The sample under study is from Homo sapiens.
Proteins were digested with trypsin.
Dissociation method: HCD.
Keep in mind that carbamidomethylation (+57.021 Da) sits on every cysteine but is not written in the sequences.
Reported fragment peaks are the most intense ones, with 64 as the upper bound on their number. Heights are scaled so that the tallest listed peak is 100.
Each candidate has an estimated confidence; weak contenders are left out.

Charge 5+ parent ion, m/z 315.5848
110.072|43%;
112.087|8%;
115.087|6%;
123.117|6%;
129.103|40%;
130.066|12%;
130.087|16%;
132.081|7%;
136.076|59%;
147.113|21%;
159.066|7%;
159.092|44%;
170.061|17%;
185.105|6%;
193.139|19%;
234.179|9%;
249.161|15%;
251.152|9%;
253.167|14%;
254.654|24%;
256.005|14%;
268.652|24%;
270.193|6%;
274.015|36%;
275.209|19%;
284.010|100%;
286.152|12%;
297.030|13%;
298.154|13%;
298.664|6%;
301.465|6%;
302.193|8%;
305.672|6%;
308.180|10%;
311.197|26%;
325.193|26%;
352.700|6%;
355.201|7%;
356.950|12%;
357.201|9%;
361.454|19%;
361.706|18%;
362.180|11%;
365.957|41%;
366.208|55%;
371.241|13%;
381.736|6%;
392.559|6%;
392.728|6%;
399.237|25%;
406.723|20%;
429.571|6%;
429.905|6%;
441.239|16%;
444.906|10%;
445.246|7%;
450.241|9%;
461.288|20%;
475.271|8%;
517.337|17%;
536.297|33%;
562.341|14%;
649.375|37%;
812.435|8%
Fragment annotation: {"110.072": "Imm-H", "112.087": "Imm-R-NH3", "129.103": "y1-H2O", "130.087": "y1-NH3", "136.076": "Imm-Y", "147.113": "y1", "159.092": "Imm-W", "253.167": "b2-NH3", "270.193": "b2", "275.209": "y2", "325.193": "b5++", "371.241": "a3", "381.736": "b6++", "392.559": "y9+++", "399.237": "b3", "406.723": "y6++", "461.288": "y3", "536.297": "internal RELH", "562.341": "y4", "649.375": "b5", "812.435": "y6"}
Proposed sequence: LRELHLYSTWKK
ID confidence: very high
Alternative assignments: -
Error: +6.3 ppm; Intensity explained: 42%; Cleavages seen: 8 of 11; Precursor neutral mass: 1572.888 Da